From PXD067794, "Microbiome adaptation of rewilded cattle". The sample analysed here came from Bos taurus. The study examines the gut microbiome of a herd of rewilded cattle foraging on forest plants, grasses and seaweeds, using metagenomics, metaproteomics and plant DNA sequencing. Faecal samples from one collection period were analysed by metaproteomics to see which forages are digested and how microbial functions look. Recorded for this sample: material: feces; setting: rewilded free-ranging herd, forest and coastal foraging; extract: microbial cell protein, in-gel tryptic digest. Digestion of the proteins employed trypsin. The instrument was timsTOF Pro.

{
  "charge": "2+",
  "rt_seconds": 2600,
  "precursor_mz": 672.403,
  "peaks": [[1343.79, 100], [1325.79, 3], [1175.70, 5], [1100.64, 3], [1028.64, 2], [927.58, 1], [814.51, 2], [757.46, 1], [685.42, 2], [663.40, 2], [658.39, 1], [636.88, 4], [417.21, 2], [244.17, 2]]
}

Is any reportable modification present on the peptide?
Nope.

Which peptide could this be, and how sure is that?
APFTLKVETLPK (99%)

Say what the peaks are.
244.17 -> y2; 417.21 -> b4; 636.88 -> y11(2+); 658.39 -> b6; 663.40 -> parent-H2O(2+); 757.46 -> b7; 814.51 -> y7; 927.58 -> y8; 1028.64 -> y9; 1100.64 -> b10; 1175.70 -> y10; 1343.79 -> parent

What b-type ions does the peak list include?
b4, b6, b7 and b10.

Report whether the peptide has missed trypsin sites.
Number missed: 1, directly after K6.

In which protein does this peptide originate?
Pregnancy zone protein (LOC506828, F1MJK3), residues 1354 to 1365.